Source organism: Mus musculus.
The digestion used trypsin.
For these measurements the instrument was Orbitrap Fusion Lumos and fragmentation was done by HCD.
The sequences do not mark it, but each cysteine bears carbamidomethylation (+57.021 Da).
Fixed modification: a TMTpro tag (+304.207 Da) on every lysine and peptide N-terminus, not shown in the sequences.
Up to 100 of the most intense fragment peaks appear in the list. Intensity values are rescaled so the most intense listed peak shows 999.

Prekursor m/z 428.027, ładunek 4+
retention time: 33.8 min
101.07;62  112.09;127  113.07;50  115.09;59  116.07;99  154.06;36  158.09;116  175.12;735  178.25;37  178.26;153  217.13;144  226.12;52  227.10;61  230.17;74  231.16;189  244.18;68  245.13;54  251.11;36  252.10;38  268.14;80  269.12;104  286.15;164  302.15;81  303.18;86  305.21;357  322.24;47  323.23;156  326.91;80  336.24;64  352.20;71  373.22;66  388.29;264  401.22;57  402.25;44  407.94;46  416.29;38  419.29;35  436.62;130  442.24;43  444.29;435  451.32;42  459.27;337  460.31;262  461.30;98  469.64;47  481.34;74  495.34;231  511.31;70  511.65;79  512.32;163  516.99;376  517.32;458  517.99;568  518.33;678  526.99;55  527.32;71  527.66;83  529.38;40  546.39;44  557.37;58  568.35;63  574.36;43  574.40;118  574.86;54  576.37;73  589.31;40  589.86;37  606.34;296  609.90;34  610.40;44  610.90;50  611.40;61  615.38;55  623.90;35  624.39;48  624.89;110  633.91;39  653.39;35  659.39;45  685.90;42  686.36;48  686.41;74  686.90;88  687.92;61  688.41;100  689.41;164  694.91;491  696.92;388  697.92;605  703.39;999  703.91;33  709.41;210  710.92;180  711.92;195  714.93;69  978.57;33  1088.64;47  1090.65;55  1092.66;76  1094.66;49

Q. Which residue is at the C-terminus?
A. Residue: arginine (R).

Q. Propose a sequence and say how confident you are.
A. {"RLKPFGVQR": "secure, 99%"}

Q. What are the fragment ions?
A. {"175.12": "y1", "303.18": "y2", "402.25": "y3", "459.27": "y4", "606.34": "y5", "703.39": "y6", "352.20": "y6²⁺", "568.35": "y7²⁺", "624.89": "y8²⁺", "231.16": "b1²⁺", "574.40": "b2", "336.24": "b3³⁺", "436.62": "b6³⁺", "469.64": "b7³⁺", "158.09": "y1-NH3", "286.15": "y2-NH3", "442.24": "y4-NH3", "589.31": "y5-NH3", "686.36": "y6-NH3", "557.37": "b2-NH3", "495.34": "b3-NH3²⁺", "302.15": "PFG internal", "401.22": "PFGV internal", "101.07": "Q immonium", "112.09": "R-NH3 immonium", "305.21": "tag ion"}

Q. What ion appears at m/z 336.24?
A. The ion b3³⁺ gives the peak at m/z 336.24; it corresponds to the first 3 residues (RLK), charge 3+.

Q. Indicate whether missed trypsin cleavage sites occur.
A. The peptide has 1, after R1.